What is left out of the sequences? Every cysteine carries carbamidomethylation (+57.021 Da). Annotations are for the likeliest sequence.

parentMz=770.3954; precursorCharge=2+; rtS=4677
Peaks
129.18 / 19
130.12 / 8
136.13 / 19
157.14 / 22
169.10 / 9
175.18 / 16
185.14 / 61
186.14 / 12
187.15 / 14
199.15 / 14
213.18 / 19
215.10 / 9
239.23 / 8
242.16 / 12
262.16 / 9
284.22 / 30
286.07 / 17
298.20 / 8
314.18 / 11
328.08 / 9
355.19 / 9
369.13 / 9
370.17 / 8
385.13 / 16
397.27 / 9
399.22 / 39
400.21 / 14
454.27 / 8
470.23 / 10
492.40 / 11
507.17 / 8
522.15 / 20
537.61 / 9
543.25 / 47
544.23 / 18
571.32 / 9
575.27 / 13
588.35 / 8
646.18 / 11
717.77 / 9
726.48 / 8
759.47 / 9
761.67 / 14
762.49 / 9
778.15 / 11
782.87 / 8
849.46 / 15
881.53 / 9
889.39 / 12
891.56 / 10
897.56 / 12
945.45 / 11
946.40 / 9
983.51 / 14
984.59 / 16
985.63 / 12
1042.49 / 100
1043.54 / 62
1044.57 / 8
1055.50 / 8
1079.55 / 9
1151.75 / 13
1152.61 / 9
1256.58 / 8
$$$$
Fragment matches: y1 +R 175.18, y5 543.25, y9 945.45, y10 +P 1042.49, y11^2 +V 571.32, y12 +D 1256.58, b2 +AL 185.14, b3 +V 284.22, b4 +D 399.22, a5 470.23, a2 or y1-H2O 157.14, precursor-H2O^2 761.67, b4 iso1 400.21, y5 iso1 544.23, y10 iso1 1043.54
Sequence: ALVDVPGMVDPEAAR [0.99]
Modifications: none
Elemental formula: C66H110N18O22S
Precursor mass error: -0.0 ppm
Intensity explained: 46%
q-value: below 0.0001
From protein: Transcriptional regulator-like protein (MSMEI_3798, I7GAS5)
Taxon: Mycolicibacterium smegmatis
Observed mass: 1538.776 Da
Residues the ladder does not order: A1-L2, G7-D10, P11-A14

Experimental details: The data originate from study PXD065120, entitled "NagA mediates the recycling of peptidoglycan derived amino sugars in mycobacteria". organism=Mycolicibacterium smegmatis. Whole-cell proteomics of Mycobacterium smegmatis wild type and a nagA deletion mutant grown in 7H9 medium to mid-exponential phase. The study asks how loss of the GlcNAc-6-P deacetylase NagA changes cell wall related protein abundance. The sample: material: whole cells; medium: Middlebrook 7H9; time: mid-exponential phase (OD600 0.8); genotype: nagA deletion mutant. Digested with trypsin. What were the spectra measured on? Orbitrap Fusion. Fragment masses are of low resolution, good to about 0.5 m/z.